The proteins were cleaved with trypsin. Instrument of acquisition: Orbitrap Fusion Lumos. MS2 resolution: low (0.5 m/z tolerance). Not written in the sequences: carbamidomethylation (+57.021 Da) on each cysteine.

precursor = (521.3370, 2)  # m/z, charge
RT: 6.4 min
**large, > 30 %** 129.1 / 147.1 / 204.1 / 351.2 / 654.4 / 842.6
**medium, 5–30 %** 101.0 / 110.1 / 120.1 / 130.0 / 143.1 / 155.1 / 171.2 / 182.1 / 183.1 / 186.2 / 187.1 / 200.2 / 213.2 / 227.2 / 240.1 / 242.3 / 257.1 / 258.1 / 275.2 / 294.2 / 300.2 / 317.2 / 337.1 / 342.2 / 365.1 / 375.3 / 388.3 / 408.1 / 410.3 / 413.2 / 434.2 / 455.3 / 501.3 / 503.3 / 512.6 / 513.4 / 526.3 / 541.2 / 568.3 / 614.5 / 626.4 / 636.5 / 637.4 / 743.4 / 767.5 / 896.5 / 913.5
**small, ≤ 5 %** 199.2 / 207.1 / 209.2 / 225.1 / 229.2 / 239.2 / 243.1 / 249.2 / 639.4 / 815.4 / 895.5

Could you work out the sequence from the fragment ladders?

The precursor ion at m/z 521.3370 carries charge 2+, so its neutral mass is 1040.659 Da.

In the y series, reading runs from the C-terminus and begins at water plus a proton (19.018):
y1 147.1: +128.1 = K/Q
y2 275.2: +128.1 = K/Q
y3 388.3: +113.1 = L/I
y4 501.3: +113.0 = L/I
y5 614.5: +113.2 = L/I
y6 743.4: +128.9 = E
y7 842.6: +99.2 = V
y8 913.5: +70.9 = A
Interval from the last y ion to the full peptide (MH+): 128.2 = K/Q

b ladder, starting at 1.007 for a proton, read from the N-terminus:
b2 200.2: +199.2 = a gap that may be A + K/Q (this step gives no order)
b? 541.2: +341.0 = a stretch of undetermined residues
b? 654.4: +113.2 = L/I
b? 767.5: +113.1 = L/I
Remainder from the last b ion to MH+ minus water: 256.2 = a gap consistent with K/Q + K/Q

Calculated mass 1040.659 Da; matched peptide KAVELIIQK. The ladders do not distinguish L from I or K from Q.

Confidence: very strong
Annotated peaks: {"101.0": "a1", "129.1": "y1-H2O", "147.1": "y1", "182.1": "b2-H2O", "183.1": "b2-NH3", "200.2": "b2", "257.1": "y2-H2O", "258.1": "y2-NH3", "275.2": "y2", "388.3": "y3", "410.3": "b4-H2O", "501.3": "y4", "541.2": "b5", "614.5": "y5", "636.5": "b6-H2O", "637.4": "b6-NH3", "654.4": "b6", "743.4": "y6", "767.5": "b7", "842.6": "y7", "896.5": "y8-NH3", "913.5": "y8"}